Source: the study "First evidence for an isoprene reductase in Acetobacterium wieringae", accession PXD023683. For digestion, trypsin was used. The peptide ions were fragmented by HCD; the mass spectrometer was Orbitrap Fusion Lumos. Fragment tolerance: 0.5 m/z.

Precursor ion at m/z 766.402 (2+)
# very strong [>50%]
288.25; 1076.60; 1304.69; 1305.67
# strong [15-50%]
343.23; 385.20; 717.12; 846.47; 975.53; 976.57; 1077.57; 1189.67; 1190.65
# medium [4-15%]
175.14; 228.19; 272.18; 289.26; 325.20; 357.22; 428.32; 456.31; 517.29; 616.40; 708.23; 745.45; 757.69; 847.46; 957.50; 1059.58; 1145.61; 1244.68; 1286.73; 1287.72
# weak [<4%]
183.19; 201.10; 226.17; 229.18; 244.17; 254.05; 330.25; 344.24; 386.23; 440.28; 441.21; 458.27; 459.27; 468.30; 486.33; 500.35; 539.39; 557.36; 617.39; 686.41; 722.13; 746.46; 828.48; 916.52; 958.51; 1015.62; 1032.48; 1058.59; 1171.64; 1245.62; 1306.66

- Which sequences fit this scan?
  VKDLTETEVNDLR (99%)

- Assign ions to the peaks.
  * 175.14 = y1
* 288.25 = y2
* 517.29 = y4
* 616.40 = y5
* 745.45 = y6
* 846.47 = y7
* 975.53 = y8
* 1076.60 = y9
* 1189.67 = y10
* 1304.69 = y11
* 717.12 = y12++
* 228.19 = b2
* 343.23 = b3
* 456.31 = b4
* 557.36 = b5
* 686.41 = b6
* 916.52 = b8
* 1015.62 = b9
* 1244.68 = b11
* 500.35 = y4-NH3
* 828.48 = y7-H2O
* 957.50 = y8-H2O
* 1058.59 = y9-H2O
* 1059.58 = y9-NH3
* 1171.64 = y10-H2O
* 1286.73 = y11-H2O
* 1287.72 = y11-NH3
* 325.20 = b3-H2O
* 539.39 = b5-H2O
* 428.32 = a4
* 385.20 = y3-H2O or b7-H2O++
* 757.69 = precursor-H2O++
* 617.39 = y5 isotope
* 746.46 = y6 isotope
* 847.46 = y7 isotope
* 976.57 = y8 isotope
* 1077.57 = y9 isotope
* 1190.65 = y10 isotope
* 1245.62 = b11 isotope
* 1305.67 = y11 isotope